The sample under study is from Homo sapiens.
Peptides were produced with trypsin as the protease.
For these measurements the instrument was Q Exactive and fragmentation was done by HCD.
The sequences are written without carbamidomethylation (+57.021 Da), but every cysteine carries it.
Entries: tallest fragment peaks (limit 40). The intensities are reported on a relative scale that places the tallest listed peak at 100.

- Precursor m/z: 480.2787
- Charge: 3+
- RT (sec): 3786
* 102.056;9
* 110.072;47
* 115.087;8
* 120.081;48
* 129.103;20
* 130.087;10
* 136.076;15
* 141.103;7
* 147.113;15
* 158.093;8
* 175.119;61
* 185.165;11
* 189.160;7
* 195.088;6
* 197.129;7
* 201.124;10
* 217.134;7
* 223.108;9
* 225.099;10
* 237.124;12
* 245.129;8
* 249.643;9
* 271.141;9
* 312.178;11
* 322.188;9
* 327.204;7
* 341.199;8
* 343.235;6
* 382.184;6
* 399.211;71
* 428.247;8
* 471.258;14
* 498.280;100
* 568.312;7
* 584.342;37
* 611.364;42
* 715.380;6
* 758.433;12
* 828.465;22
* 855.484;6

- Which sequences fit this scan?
  * LK[GG]DLPFIVSHR (prob. 99%)

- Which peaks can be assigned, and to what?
    110.072 H immonium
  120.081 F immonium
  158.093 y(1)-17
  175.119 y(1)
  217.134 internal PF-28
  225.099 internal SH
  245.129 internal PF
  249.643 y(4)^2
  312.178 y(2)
  341.199 b(5)^2
  382.184 y(3)-17
  399.211 y(3)
  428.247 y(7)^2
  471.258 b(3)
  498.280 y(4)
  568.312 internal K[GG]DLP
  584.342 b(4)
  611.364 y(5)
  758.433 y(6)
  828.465 b(6)
  855.484 y(7)